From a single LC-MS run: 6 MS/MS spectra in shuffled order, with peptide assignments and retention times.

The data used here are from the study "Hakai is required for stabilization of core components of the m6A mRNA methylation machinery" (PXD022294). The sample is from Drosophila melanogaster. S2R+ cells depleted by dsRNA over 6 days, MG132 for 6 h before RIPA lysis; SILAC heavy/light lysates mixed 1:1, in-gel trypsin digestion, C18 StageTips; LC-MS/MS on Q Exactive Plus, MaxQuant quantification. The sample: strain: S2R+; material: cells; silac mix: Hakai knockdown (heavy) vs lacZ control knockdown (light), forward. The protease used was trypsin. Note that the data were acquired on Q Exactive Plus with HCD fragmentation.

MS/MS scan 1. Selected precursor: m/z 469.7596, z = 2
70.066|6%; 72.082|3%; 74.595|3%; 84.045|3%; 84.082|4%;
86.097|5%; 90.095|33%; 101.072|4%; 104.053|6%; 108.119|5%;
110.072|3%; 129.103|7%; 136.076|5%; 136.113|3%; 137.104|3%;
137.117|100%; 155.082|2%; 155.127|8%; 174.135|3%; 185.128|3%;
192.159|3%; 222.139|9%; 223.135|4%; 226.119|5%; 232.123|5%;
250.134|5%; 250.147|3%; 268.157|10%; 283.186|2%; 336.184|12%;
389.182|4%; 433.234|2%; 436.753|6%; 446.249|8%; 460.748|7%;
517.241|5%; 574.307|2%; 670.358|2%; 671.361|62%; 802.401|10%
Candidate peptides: {"K(+8.01)MPQYQK(+8.01)": "99%"}
Assignments: y1 (155.127); y2 (283.186); y3 (446.249); y4 (574.307); y5 (671.361); y5 2+ (336.184); y6 (802.401); b2 (268.157); y1-H2O (137.117); b2-H2O (250.147); int(PQY) (389.182); int(PQYQ) (517.241); immonium P (70.066); immonium Q-NH3 (84.045); immonium Q (101.072); immonium M (104.053); immonium Y (136.076)
tR = 14.7 min

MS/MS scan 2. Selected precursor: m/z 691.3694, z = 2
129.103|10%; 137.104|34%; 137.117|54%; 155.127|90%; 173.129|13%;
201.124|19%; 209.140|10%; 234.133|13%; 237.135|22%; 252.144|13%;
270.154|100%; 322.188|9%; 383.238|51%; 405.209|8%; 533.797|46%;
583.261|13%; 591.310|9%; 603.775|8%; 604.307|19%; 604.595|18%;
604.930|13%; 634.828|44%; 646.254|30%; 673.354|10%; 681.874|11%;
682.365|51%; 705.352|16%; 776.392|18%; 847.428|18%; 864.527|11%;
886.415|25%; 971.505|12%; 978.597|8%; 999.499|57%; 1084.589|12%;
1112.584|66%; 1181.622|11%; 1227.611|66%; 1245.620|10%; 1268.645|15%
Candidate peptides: {"ISDSDR(+10.01)TTILDK(+8.01)": "99%"}
Assignments: y1 (155.127); y2 (270.154); y3 (383.238); y7 (864.527); y9 2+ (533.797); y10 (1181.622); y10 2+ (591.310); y11 (1268.645); y11 2+ (634.828); b2 (201.124); b8 (886.415); b9 (999.499); b10 (1112.584); b11 (1227.611); y1-H2O (137.117); y2-H2O (252.144); a2 (173.129); a9 (971.505); a10 (1084.589); precursor-H2O 2+ (682.365)
tR = 40.7 min

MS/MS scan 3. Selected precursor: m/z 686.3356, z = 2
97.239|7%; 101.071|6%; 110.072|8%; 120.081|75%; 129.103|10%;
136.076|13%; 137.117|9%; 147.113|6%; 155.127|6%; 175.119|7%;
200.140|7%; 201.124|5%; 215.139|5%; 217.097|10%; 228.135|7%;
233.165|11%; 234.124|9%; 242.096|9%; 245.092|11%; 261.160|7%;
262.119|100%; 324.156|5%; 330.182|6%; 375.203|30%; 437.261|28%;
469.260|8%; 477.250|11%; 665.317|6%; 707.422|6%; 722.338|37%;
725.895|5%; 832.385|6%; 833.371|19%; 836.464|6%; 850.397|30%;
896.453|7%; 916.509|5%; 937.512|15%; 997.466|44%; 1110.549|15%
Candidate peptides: {"FNLFQGC(+125.05)PNAK(+8.01)": "99%"}
Assignments: y1 (155.127); y4 (437.261); y5 (665.317); y6 (722.338); y7 (850.397); y8 (997.466); y9 (1110.549); b2 (262.119); b3 (375.203); y1-H2O (137.117); y7-NH3 (833.371); b2-NH3 (245.092); a2 (234.124); int(NL-CO) (200.140); int(NL) (228.135); int(LF-CO) (233.165); int(LF) (261.160); immonium Q (101.071); immonium F (120.081)
tR = 111.6 min

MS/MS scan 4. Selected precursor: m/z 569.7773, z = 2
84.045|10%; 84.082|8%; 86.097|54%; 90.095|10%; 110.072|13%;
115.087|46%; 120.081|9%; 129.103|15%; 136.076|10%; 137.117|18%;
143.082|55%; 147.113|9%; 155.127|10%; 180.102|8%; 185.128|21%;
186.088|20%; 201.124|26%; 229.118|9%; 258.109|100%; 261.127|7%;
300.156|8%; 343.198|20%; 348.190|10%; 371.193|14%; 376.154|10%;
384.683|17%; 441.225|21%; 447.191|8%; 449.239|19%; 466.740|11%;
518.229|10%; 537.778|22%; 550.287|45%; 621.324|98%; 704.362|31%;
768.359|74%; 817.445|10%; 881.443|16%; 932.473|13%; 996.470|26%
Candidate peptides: {"AADLM(+15.99)ATTYR(+10.01)": "99%"}
Assignments: y1 (185.128); y2 (348.190); y3 (449.239); y4 (550.287); y5 (621.324); y6 (768.359); y6 2+ (384.683); y7 (881.443); y7 2+ (441.225); y8 (996.470); b2 (143.082); b3 (258.109); b4 (371.193); b5 (518.229); y6-CH4SO (704.362); y7-CH4SO (817.445); y8-CH4SO (932.473); a2 (115.087); a4 (343.198); precursor-CH4SO 2+ (537.778); int(DL-CO) (201.124); int(DL) (229.118); int(LM(+15.99)) (261.127); int(ADL) (300.156); int(DLM(+15.99)) (376.154); int(ADLM(+15.99)) (447.191); immonium L/I (86.097); immonium Y (136.076)
tR = 39.8 min

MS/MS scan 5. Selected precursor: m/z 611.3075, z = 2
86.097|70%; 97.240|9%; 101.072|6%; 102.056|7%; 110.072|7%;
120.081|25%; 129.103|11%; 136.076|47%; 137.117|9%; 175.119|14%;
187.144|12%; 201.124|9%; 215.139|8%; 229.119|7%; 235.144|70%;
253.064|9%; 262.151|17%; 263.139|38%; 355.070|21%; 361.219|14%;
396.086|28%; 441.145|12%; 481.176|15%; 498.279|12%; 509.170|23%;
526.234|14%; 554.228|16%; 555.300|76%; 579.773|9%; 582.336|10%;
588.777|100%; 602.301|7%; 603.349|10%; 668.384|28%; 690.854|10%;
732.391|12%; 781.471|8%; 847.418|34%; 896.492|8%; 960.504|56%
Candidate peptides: {"C(+125.05)PN(+0.98)LIGHVSR": "99%"}
Assignments: y1 (175.119); y2 (262.151); y3 (361.219); y4 (498.279); y5 (555.300); y6 (668.384); y7 (781.471); y8 (896.492); b3 (441.145); b4 (554.228); a4 (526.234); precursor-H2O 2+ (602.301); immonium L/I (86.097); immonium H (110.072)
tR = 86.1 min

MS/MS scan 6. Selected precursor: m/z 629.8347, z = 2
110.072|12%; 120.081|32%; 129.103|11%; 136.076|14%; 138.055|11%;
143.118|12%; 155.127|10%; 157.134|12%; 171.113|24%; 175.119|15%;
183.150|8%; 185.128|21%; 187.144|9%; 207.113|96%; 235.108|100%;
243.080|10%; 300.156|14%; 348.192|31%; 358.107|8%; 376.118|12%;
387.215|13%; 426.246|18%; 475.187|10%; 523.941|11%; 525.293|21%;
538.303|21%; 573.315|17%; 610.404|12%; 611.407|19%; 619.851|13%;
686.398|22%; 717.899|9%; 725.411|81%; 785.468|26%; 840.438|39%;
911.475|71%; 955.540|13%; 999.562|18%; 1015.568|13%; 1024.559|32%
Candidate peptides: {"SFIADPLQTMK(+8.01)": "99%"}
Assignments: y1 (155.127); y3 (387.215); y6 (725.411); y7 (840.438); y8 (911.475); y9 (1024.559); b2 (235.108); b3 (348.192); a2 (207.113); int(IA-CO) (157.134); int(IA) (185.128); int(IAD) (300.156); immonium F (120.081)
tR = 105.1 min